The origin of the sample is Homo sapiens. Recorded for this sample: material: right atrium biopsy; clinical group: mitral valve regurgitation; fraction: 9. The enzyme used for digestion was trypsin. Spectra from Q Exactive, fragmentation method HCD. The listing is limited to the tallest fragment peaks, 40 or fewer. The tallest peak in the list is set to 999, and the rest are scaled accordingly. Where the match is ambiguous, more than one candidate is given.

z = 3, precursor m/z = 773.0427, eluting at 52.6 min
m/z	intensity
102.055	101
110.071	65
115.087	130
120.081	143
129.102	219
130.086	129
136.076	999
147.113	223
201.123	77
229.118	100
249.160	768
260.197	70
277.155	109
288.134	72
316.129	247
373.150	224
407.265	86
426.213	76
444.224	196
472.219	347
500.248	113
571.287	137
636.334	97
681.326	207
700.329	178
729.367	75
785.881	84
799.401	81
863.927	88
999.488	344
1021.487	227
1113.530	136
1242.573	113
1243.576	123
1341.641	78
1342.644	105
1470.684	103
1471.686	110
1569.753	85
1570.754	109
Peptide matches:
1) LYPW(diox)GVVEVENPEHNDFLK	fairly high, 85%
2) anything else	very low, 15%
Elemental formula: C107H153N25O33
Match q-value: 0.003
Protein match: Septin-2 (SEPTIN2, Q15019)
Observed mass: 2316.106 Da
Residues the ladder does not order: L1-Y2, P3-V6, P12-H14, N15-D16
Assignments:
147.113 → y1
260.197 → y2
407.265 → y3
636.334 → y5
999.488 → y8
500.248 → y8²⁺
1113.530 → y9
1242.573 → y10
1341.641 → y11
1470.684 → y12
1569.753 → y13
277.155 → b2
129.102 → y1-H2O
130.086 → y1-NH3
249.160 → a2
201.123 → int(VE-CO)
229.118 → int(VE)
288.134 → int(PW(diox)-CO)
316.129 → int(PW(diox))
373.150 → int(PW(diox)G)
472.219 → int(PW(diox)GV)
571.287 → int(PW(diox)GVV)
700.329 → int(PW(diox)GVVE)
102.055 → imm(E)
110.071 → imm(H)
120.081 → imm(F)
136.076 → imm(Y)
1243.576 → y10 M+1
1342.644 → y11 M+1
1471.686 → y12 M+1
1570.754 → y13 M+1